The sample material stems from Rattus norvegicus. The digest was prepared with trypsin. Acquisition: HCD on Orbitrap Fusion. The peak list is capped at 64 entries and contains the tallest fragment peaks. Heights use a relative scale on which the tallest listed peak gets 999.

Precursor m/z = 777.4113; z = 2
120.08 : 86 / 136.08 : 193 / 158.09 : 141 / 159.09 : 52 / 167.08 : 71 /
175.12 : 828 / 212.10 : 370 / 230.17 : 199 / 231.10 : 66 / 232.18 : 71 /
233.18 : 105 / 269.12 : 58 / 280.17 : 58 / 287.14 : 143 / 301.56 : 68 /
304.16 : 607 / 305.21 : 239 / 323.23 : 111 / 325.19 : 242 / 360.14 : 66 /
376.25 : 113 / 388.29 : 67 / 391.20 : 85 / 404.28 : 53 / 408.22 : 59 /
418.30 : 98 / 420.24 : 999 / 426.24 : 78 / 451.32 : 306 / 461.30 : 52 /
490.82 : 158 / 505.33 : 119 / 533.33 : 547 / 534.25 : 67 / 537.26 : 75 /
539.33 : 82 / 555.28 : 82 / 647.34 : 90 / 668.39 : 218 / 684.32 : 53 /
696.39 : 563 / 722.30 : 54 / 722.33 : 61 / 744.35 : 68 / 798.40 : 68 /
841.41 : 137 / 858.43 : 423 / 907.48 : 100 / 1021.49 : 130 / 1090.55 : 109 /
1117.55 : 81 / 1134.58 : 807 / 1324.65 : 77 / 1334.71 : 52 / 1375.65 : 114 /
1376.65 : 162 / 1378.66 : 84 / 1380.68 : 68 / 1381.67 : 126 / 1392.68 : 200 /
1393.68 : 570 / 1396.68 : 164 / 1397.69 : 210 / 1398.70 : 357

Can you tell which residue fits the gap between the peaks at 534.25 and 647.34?
The peaks are 113.09 apart, matching leucine or isoleucine (L/I) with residue mass 113.08.

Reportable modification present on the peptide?
Yes, record a TMTpro tag on the N-terminus.

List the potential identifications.
[+304.2071]-DLYPNLTEER (secure, 99%)

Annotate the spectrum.
136.08 is Imm-Y | 158.09 is y1-NH3 | 175.12 is y1 | 212.10 is internal-PN | 231.10 is internal-TE | 287.14 is y2-NH3 | 304.16 is y2 | 305.21 is intact tag | 325.19 is internal-PNL | 360.14 is internal-TEE | 420.24 is b1 | 426.24 is internal-PNLT | 505.33 is a2 | 533.33 is b2 | 534.25 is y4 | 555.28 is internal-PNLTE | 647.34 is y5 | 668.39 is a3 | 684.32 is internal-PNLTEE | 696.39 is b3 | 744.35 is y6-NH3 | 841.41 is y7-NH3 | 858.43 is y7 | 907.48 is b5 | 1021.49 is y8 | 1117.55 is y9-NH3 | 1134.58 is y9

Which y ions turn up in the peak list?
y1, y2, y4, y5, y7, y8 and y9.